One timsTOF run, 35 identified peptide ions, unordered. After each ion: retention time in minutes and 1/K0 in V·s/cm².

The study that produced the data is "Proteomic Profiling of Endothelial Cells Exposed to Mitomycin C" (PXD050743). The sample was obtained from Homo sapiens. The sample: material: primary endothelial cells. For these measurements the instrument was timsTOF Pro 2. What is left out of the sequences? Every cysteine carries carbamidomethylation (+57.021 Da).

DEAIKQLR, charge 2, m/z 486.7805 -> 1/K0 0.851, RT 10.2 min
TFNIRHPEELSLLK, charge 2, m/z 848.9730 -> 1/K0 1.093, RT 35.4 min
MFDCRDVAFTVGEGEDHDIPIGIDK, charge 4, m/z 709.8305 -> 1/K0 0.924, RT 46.6 min
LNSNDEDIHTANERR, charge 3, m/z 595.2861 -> 1/K0 0.852, RT 7.2 min
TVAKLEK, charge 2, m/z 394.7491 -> 1/K0 0.782, RT 6.6 min
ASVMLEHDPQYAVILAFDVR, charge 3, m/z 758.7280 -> 1/K0 1.018, RT 56.7 min
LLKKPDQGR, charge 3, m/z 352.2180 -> 1/K0 0.739, RT 6.0 min
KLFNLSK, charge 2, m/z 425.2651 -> 1/K0 0.745, RT 17.4 min
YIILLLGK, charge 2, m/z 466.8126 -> 1/K0 0.816, RT 51.4 min
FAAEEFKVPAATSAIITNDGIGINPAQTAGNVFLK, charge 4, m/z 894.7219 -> 1/K0 1.120, RT 59.1 min
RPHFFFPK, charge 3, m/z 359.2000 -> 1/K0 0.721, RT 21.2 min
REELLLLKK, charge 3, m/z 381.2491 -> 1/K0 0.700, RT 19.4 min
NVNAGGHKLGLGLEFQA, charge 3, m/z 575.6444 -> 1/K0 0.798, RT 36.6 min
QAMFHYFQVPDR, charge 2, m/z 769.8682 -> 1/K0 1.055, RT 36.1 min
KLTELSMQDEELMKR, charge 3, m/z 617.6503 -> 1/K0 0.873, RT 25.5 min
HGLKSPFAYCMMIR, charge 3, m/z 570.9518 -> 1/K0 0.892, RT 35.5 min
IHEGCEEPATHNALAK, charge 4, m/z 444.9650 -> 1/K0 0.762, RT 8.6 min
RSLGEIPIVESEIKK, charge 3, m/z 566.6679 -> 1/K0 0.877, RT 30.1 min
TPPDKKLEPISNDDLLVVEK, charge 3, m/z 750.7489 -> 1/K0 0.949, RT 33.4 min
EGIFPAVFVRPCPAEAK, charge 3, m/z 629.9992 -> 1/K0 0.912, RT 47.4 min
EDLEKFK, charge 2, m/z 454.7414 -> 1/K0 0.785, RT 10.9 min
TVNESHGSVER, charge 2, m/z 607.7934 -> 1/K0 0.912, RT 5.8 min
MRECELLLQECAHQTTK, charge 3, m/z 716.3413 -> 1/K0 0.947, RT 20.3 min
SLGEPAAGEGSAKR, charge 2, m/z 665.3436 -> 1/K0 0.958, RT 7.8 min
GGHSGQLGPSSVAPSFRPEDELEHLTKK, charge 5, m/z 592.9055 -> 1/K0 0.881, RT 34.5 min
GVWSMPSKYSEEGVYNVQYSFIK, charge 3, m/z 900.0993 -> 1/K0 1.119, RT 50.3 min
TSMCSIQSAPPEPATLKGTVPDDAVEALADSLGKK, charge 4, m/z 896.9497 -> 1/K0 1.097, RT 53.3 min
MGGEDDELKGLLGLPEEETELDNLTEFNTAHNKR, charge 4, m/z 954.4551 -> 1/K0 1.086, RT 55.6 min
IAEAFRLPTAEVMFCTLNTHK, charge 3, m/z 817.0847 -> 1/K0 1.040, RT 53.6 min
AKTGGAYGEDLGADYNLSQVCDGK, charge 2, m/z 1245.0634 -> 1/K0 1.258, RT 28.3 min
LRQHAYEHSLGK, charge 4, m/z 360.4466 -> 1/K0 0.732, RT 6.6 min
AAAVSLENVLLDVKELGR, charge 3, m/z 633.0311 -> 1/K0 0.881, RT 59.3 min
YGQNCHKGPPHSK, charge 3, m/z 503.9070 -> 1/K0 0.748, RT 2.7 min
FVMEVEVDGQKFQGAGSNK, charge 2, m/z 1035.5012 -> 1/K0 1.239, RT 32.6 min
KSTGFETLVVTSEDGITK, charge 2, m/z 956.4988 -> 1/K0 1.134, RT 36.2 min